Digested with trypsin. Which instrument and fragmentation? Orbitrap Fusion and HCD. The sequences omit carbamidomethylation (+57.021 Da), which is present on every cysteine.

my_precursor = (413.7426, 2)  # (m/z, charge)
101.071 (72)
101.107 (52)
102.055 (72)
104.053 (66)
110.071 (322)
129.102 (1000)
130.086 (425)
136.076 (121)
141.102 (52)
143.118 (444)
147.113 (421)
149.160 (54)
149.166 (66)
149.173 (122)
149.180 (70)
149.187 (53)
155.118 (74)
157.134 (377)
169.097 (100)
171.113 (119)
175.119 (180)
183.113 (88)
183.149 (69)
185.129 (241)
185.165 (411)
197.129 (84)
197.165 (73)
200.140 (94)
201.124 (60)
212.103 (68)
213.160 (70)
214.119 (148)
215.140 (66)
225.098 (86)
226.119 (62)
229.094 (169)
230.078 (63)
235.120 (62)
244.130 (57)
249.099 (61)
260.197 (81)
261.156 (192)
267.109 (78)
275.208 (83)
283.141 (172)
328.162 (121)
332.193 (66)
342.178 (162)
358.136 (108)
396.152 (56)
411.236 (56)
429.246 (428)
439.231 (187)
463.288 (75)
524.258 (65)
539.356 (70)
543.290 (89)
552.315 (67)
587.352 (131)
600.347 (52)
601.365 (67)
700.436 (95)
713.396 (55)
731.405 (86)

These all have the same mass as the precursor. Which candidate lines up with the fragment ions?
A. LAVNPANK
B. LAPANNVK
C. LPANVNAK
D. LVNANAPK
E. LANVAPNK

A fits best.

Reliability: 99%
Annotated peaks: 101.107 imm. K; 129.102 y1-H2O; 130.086 y1-NH3; 147.113 y1; 157.134 a2; 185.129 b2; 244.130 y2-NH3; 261.156 y2; 283.141 int(NPA); 332.193 y3; 411.236 y4-H2O; 429.246 y4; 543.290 y5; 713.396 y7